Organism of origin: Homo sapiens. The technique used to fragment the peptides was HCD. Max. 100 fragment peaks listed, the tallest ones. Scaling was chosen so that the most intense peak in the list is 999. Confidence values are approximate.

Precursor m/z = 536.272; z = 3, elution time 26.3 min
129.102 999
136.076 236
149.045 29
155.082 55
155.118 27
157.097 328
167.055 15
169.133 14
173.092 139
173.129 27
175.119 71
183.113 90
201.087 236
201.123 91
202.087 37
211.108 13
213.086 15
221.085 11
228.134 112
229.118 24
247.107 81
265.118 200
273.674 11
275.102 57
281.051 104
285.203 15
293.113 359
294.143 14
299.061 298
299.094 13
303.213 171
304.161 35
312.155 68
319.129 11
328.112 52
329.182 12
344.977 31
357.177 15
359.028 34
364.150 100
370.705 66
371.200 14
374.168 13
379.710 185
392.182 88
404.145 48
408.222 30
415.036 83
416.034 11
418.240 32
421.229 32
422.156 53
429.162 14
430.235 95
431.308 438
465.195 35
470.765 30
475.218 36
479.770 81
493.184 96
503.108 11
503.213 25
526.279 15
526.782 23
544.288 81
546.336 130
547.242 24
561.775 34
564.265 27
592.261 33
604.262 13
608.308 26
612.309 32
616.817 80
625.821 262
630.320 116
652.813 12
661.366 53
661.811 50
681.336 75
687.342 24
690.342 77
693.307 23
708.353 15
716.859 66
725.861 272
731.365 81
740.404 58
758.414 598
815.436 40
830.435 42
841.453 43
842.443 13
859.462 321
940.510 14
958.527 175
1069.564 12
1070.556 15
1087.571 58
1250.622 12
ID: GVAEYEVTPDDKRK [very high]
Chemical formula: C69H111N19O25
Calculated monoisotopic mass: 1605.7999 Da
Intensity explained: 78%
Backbone bonds with an ion: 11 of 13
Labelled peaks:
* 129.102 = a2
* 758.414 = y6
* 431.308 = y3
* 293.113 = internal-EY
* 157.097 = b2
* 859.462 = y7
* 725.861 = y12++
* 625.821 = y10++
* 136.076 = Imm-Y
* 201.087 = internal-AE
* 265.118 = internal-EY-CO
* 379.710 = y6++
* 958.527 = y8
* 303.213 = y2
* 173.092 = internal-AE-CO
* 546.336 = y4
* 228.134 = b3
* 364.150 = internal-AEY
* 430.235 = y7++
* 201.123 = internal-VT
* 183.113 = internal-VT-H2O
* 392.182 = internal-YEV
* 479.770 = y8++
* 544.288 = y9++
* 616.817 = y10-H2O++
* 690.342 = y11++
* 681.336 = y11-H2O++
* 370.705 = y6-H2O++
* 716.859 = y12-H2O++
* 1087.571 = y9
* 740.404 = y6-H2O
* 275.102 = internal-EY-H2O
* 422.156 = internal-EYE
* 661.366 = y5
* 328.112 = internal-PDD
* 404.145 = internal-EYE-H2O
* 841.453 = y7-H2O
* 612.309 = internal-PDDKR
* 421.229 = y7-H2O++
* 470.765 = y8-H2O++
* 173.129 = internal-VT-CO
* 229.118 = internal-EV
* 213.086 = internal-PD
* 285.203 = y2-H2O
* 357.177 = b4
* 1070.556 = y9-NH3
* 371.200 = y6-NH3++
* 940.510 = y8-H2O
* 429.162 = internal-TPDD
* 211.108 = internal-EV-H2O
* 842.443 = y7-NH3
* 374.168 = internal-YEV-H2O
* 1069.564 = y9-H2O
* 329.182 = a4
* 273.674 = y4++